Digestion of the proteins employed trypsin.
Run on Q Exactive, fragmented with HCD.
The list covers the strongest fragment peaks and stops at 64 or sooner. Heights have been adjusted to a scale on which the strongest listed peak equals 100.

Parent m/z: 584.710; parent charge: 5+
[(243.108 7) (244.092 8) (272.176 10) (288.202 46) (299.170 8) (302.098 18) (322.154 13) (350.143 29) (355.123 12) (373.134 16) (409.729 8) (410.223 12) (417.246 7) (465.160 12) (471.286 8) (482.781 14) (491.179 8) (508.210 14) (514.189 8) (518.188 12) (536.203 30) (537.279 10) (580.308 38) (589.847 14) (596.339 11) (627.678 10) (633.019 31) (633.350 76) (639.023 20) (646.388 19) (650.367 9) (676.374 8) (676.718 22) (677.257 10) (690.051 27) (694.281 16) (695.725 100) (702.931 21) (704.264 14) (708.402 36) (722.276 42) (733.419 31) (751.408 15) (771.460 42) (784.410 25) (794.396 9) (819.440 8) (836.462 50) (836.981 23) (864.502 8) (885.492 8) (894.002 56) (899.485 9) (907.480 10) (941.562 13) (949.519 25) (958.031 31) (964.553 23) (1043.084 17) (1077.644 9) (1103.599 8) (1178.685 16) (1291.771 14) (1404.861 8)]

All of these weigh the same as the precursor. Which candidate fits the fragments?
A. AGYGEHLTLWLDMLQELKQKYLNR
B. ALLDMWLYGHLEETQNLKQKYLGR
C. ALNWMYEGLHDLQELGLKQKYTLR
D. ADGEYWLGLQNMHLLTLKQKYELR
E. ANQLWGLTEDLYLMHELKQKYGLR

It's D: ADGEYWLGLQNMHLLTLKQKYELR. Tally of matched b and y ions: 1 for A, 0 for B, 2 for C, 28 for D and 1 for E.

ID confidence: 0.99
Annotation:
- 288.202: y2
- 417.246: y3
- 580.308: y4
- 708.402: y5
- 836.462: y6
- 964.553: y7
- 482.781: y7++
- 1077.644: y8
- 1178.685: y9
- 589.847: y9++
- 1291.771: y10
- 646.388: y10++
- 1404.861: y11
- 702.931: y11++
- 771.460: y12++
- 836.981: y13++
- 894.002: y14++
- 596.339: y14+++
- 958.031: y15++
- 639.023: y15+++
- 676.718: y16+++
- 1043.084: y17++
- 695.725: y17+++
- 733.419: y18+++
- 244.092: b3
- 373.134: b4
- 536.203: b5
- 722.276: b6
- 819.440: y6-NH3
- 409.729: y6-H2O++
- 410.223: y6-NH3++
- 885.492: y14-NH3++
- 949.519: y15-NH3++
- 355.123: b4-H2O
- 518.188: b5-H2O
- 704.264: b6-H2O
- 694.281: a6
- 243.108: QN internal
- 299.170: GLQ internal
- 302.098: DGE internal
- 465.160: DGEY internal